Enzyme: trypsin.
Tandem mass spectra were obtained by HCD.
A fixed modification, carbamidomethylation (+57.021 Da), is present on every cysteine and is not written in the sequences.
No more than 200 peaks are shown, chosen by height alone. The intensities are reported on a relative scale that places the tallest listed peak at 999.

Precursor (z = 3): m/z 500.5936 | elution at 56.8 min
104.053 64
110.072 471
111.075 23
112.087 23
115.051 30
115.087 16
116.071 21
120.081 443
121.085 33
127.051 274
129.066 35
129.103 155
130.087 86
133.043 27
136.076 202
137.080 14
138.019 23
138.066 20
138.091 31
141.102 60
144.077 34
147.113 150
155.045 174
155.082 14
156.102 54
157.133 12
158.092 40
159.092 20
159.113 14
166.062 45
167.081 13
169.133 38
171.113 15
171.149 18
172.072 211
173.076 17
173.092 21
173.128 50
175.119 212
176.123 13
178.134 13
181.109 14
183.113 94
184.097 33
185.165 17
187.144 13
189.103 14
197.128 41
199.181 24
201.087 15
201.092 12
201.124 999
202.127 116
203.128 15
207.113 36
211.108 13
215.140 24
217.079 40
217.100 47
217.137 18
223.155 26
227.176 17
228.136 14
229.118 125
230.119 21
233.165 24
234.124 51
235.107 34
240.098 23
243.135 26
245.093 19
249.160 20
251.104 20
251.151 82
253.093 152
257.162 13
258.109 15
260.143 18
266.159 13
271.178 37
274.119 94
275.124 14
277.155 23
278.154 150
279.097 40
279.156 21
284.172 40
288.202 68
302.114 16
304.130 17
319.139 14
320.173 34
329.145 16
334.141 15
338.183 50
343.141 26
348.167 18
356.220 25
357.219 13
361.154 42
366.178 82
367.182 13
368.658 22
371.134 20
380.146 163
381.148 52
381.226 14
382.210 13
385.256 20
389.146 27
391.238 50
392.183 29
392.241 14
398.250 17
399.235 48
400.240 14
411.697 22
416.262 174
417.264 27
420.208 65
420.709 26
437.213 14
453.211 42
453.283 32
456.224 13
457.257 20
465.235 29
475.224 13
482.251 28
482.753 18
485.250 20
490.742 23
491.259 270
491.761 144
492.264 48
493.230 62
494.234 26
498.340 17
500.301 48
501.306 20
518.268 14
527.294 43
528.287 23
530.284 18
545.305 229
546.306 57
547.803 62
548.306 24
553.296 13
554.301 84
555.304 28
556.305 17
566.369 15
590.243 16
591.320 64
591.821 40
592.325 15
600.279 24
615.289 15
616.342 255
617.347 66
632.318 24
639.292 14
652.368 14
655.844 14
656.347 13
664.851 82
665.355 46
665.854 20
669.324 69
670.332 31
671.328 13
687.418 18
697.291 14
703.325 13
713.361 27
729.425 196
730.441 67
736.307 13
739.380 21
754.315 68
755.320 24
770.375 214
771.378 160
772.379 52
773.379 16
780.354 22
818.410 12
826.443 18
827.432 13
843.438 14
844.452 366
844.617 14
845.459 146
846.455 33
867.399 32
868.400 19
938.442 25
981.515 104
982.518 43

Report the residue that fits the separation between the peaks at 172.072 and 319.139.
They sit 147.067 apart, and that matches phenylalanine (F) (residue mass 147.068).

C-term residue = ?
The residue is arginine (R).

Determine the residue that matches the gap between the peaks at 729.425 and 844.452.
The gap is 115.027, which matches aspartate (D), residue mass 115.027.

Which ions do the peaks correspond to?
110.072  immonium H
111.075  immonium H+i
112.087  immonium R-NH3
120.081  immonium F
121.085  immonium F+i
144.077  a2
155.045  b2-NH3
158.092  y1-NH3
172.072  b2
173.076  b2+i
173.092  int. AE-CO
173.128  int. SL-CO
175.119  y1
176.123  y1+i
183.113  int. SL-H2O
201.087  int. AE
201.124  int. SL
202.127  int. SL+i
203.128  int. SL+2i
207.113  int. FS-CO
223.155  int. LH-CO
229.118  int. DL
235.107  int. FS
240.098  int. EQ-H2O
251.151  int. LH
253.093  int. HD
258.109  int. EQ
271.178  y2-NH3
288.202  y2
302.114  b3-NH3
319.139  b3
320.173  int. SLH-H2O
329.145  int. AEQ
338.183  int. SLH
366.178  int. LHD
367.182  int. LHD+i
389.146  b4-NH3
398.250  y3-H2O
399.235  y3-NH3
400.240  y3-NH3+i
416.262  y3
417.264  y3+i
437.213  int. HDLA
453.211  int. SLHD
482.251  y8-H2O^2
482.753  y8-H2O^2+i
485.250  int. FSLH
491.259  y8^2
491.761  y8^2+i
492.264  y8^2+2i
527.294  y4-H2O
545.305  y4
546.306  y4+i
547.803  y9^2
548.306  y9^2+i
591.320  y10^2
591.821  y10^2+i
592.325  y10^2+2i
616.342  y5
617.347  y5+i
639.292  b6-NH3
655.844  y11-H2O^2
656.347  y11-H2O^2+i
664.851  y11^2
665.355  y11^2+i
665.854  y11^2+2i
713.361  y12-NH3^2
729.425  y6
754.315  b7-NH3
755.320  b7-NH3+i
826.443  y7-H2O
827.432  y7-NH3
844.452  y7
845.459  y7+i
846.455  y7+2i
867.399  b8-NH3
868.400  b8-NH3+i
938.442  b9-NH3
981.515  y8
982.518  y8+i

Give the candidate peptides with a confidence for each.
GNFSLHDLAEQLR
How sure: near certain, 99%
Other possibilities: none close